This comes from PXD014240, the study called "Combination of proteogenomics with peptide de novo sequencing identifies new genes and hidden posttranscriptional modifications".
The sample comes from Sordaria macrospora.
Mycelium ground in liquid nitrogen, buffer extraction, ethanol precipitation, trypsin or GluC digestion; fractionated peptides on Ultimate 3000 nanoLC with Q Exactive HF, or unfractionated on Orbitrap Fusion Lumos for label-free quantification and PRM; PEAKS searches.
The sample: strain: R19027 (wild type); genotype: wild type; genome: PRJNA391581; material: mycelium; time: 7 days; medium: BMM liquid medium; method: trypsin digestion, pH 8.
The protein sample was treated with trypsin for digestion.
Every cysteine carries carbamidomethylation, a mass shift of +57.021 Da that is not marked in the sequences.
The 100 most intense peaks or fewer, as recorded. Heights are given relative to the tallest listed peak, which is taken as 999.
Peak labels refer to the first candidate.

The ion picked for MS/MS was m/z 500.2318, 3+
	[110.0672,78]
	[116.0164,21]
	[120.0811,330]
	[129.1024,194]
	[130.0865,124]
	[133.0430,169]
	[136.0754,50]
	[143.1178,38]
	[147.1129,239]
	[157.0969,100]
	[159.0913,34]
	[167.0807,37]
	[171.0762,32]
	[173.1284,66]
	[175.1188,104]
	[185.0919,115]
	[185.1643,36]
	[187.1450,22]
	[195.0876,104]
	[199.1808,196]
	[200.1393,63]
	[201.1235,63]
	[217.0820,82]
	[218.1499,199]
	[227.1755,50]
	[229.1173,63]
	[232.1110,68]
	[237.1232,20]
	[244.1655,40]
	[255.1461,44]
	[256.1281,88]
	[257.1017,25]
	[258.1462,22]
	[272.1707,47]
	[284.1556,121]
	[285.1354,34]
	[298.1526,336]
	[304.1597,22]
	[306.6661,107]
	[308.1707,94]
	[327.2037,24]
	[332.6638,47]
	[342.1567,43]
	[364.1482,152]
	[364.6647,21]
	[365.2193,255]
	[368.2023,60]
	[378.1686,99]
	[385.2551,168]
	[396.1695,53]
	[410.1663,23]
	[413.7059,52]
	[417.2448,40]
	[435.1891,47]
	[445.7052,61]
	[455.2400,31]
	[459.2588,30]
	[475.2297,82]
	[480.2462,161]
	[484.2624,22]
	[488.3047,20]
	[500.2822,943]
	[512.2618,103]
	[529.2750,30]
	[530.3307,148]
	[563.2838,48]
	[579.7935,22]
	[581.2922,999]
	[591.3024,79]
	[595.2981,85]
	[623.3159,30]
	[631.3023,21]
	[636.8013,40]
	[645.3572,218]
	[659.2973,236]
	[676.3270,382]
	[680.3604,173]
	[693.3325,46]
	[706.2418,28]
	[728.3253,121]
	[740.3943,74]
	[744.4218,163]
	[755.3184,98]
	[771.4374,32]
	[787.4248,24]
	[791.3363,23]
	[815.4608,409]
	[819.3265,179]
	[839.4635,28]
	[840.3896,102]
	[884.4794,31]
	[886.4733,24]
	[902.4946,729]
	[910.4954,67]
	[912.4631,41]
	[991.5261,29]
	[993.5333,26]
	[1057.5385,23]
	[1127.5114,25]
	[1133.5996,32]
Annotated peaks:
- y1, 147.1129
- y2, 218.1499
- y3, 365.2193
- y4, 480.2462
- y5, 581.2922
- y6, 680.3604
- y7, 840.3896
- b3, 308.1707
- b4, 455.2400
- b5, 512.2618
- b6, 659.2973
- b7, 819.3265
- b7²⁺, 410.1663
- y1-H2O, 129.1024
- y1-NH3, 130.0865
- y2-H2O, 200.1393
- y2-NH3, 201.1235
- y4-NH3²⁺, 232.1110
- y5-H2O, 563.2838
- y10-CH4SO, 1127.5114
- b6-CH4SO, 595.2981
- a2, 143.1178
- a6, 631.3023
- a7, 791.3363
- int. GHF, 342.1567
- int. TDF, 364.1482
- int. TDFA, 435.1891
- F immonium, 120.0811
- C(cam) immonium, 133.0430
Assignment: LGHFGM(ox)CVTDFAK - 99%
Molecular formula: C66H99N17O19S2 | Theoretical neutral mass: 1497.6745 Da | Mass error: -0.6 ppm | Explained intensity: 39% | Backbone bonds with an ion: 10 of 12 | Observed mass: 1497.674 Da
Probably mixed in: LINTM(ox)AVDHLVEK (3+), giving b2 227.1755, y4 488.3047, y6 740.3943, y7 839.4635, y8 910.4954, y9 1057.5385